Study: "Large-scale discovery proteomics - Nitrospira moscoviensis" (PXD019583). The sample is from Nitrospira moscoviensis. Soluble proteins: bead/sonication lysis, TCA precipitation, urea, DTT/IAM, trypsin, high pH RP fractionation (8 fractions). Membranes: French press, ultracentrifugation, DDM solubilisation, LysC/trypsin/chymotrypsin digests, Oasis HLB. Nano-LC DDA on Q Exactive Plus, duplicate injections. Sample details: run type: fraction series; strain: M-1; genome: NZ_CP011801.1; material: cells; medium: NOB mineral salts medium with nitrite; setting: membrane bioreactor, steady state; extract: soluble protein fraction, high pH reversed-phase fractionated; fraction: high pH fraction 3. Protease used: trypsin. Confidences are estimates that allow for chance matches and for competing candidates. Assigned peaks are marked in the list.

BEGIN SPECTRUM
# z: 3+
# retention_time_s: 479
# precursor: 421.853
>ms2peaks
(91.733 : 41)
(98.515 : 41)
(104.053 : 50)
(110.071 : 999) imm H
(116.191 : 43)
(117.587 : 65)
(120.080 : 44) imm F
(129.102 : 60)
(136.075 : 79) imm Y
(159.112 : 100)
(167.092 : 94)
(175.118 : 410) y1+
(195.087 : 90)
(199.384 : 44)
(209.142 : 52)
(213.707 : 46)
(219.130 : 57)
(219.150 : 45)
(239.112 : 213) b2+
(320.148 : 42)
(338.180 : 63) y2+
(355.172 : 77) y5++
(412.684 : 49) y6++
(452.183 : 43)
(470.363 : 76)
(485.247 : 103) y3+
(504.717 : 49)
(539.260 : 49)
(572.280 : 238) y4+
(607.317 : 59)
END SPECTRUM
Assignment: THNSDHSFYR
Est. probability: 99%
Modifications: none; Calculated mass: 1262.5428 Da; Bond coverage: 7 of 9; Source protein: Uncharacterized protein (NITMOv2_4842, A0A0K2GJS9); Location: 234-243; Organism: Nitrospira moscoviensis; Order not shown by the fragments: T1-H2, N3-S4